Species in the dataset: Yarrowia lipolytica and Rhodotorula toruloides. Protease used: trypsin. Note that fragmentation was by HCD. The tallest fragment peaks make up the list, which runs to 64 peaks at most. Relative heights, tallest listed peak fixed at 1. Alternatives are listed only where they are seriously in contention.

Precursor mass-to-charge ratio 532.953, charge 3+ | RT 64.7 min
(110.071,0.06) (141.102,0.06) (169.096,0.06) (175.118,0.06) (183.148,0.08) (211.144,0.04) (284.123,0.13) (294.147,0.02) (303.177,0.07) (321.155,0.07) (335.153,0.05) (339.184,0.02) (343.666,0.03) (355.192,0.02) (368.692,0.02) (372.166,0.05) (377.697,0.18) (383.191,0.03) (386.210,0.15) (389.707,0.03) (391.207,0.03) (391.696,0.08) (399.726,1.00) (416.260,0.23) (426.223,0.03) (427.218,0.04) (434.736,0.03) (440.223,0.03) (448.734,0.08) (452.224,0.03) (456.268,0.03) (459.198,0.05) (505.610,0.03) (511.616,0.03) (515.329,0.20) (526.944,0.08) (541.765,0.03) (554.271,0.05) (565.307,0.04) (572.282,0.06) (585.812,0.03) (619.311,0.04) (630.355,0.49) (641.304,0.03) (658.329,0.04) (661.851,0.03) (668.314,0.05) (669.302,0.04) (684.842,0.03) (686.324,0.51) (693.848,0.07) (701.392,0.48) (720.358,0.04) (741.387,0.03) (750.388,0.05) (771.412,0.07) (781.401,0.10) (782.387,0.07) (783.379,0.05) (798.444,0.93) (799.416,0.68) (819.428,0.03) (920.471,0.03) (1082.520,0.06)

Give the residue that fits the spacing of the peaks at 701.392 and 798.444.
The interval measures 97.052 and matches proline (P), residue mass 97.053.

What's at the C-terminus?
The residue is arginine (R).

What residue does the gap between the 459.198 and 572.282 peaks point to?
The separation is 113.084, consistent with leucine or isoleucine (L/I) at residue mass 113.084.

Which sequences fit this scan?
SFHSLNLPADVLQR
How sure: 0.99

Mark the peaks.
ion	m/z
y1	175.118
y2	303.177
y3	416.260
y4	515.329
y5	630.355
y6	701.392
y7	798.444
y7 2+	399.726
y8 2+	456.268
b3	372.166
b4	459.198
b5	572.282
b6	686.324
b6 2+	343.666
b8 2+	448.734
b10	1082.520
b10 2+	541.765
b5-H2O	554.271
b6-H2O	668.314
b6-NH3	669.302
b6-NH3 2+	335.153
b7-H2O	781.401
b7-NH3	782.387
b7-NH3 2+	391.696
b8-NH3 2+	440.223
a6	658.329
int PA-CO	141.102
int PA	169.096
int LP-CO	183.148
int LP	211.144
int PAD	284.123
int PADV	383.191
int HSLN	452.224
H immonium	110.071